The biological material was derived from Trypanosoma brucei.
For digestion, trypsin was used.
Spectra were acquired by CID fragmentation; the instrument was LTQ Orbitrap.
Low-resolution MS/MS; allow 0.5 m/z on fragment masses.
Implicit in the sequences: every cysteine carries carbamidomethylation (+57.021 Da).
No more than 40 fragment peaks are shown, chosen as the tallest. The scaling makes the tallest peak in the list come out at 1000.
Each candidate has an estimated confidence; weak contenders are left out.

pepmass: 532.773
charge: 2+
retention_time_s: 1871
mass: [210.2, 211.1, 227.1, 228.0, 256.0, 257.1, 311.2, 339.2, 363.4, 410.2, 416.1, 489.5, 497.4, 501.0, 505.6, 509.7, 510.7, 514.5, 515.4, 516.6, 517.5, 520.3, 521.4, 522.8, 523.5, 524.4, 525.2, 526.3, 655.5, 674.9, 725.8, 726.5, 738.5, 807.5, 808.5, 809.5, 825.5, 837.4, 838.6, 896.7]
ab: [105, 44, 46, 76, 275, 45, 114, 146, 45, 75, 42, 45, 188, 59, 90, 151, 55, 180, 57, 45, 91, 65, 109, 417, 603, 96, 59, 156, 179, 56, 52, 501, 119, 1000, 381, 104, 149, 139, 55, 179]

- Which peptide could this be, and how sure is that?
  APAVAEYTSR, firm

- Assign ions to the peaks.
  311.2 a4 | 339.2 b4 | 363.4 y3 | 410.2 b5 | 497.4 y9^2 | 521.4 b6-18 | 523.5 parent-18^2 | 526.3 y4 | 655.5 y5 | 726.5 y6 | 825.5 y7 | 896.7 y8

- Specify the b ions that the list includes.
  b4 and b5.